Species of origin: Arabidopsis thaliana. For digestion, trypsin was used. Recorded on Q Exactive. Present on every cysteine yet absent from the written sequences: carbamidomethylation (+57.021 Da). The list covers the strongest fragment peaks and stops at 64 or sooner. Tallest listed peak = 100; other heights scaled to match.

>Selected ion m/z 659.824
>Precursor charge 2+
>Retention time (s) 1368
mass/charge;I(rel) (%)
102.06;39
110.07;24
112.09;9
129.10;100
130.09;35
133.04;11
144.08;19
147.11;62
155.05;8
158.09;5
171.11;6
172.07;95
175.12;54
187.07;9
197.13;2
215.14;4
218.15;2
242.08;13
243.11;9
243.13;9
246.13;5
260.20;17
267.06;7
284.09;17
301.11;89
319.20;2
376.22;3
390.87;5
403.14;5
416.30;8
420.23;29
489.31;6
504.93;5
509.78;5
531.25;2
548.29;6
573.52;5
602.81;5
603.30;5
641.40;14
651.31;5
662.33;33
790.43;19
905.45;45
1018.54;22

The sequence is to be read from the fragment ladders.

The precursor, m/z 659.824 with charge state 2+, has neutral mass 1317.633 Da.

Beginning at water plus a proton (19.018), read the y ions from the C-terminus:
y1 147.11: +128.09 = K
y2 260.20: +113.09 = L/I
y3 420.23: +160.03 = C(+57.02)
y4 548.29: +128.06 = Q
y5 662.33: +114.04 = N
y6 790.43: +128.10 = K
y7 905.45: +115.02 = D
y8 1018.54: +113.09 = L/I
Final y -> MH+: 300.10 = an open gap

The b-ion series, read from the N-terminus, with a start of 1.007 (one proton):
b2 172.07: +171.06 = possibly G + N
b3 301.11: +129.04 = E

The steps fix (171.06 Da)ELDKNQCLK, where a mass stands for residues that they leave open. L is written for L/I.

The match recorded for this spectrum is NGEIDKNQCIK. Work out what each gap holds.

171.06: NG, 171.064 by calculation
Peptide mass: 1317.635 Da (calculated).

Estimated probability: 0.99
Assignments: [(129.10, "y1-H2O"), (172.07, "b2"), (301.11, "b3"), (147.11, "y1"), (905.45, "y7"), (102.06, "Imm-E"), (130.09, "y1-NH3"), (662.33, "y5"), (420.23, "y3"), (1018.54, "y8"), (144.08, "a2"), (790.43, "y6"), (284.09, "b3-NH3"), (260.20, "y2"), (133.04, "Imm-C(cam)"), (187.07, "int(GE)"), (243.11, "int(NQ)"), (243.13, "int(EI)"), (155.05, "b2-NH3"), (548.29, "y4"), (602.81, "y10²⁺"), (403.14, "int(NQC)"), (509.78, "y8²⁺"), (651.31, "parent-NH3²⁺"), (215.14, "int(EI-CO)")]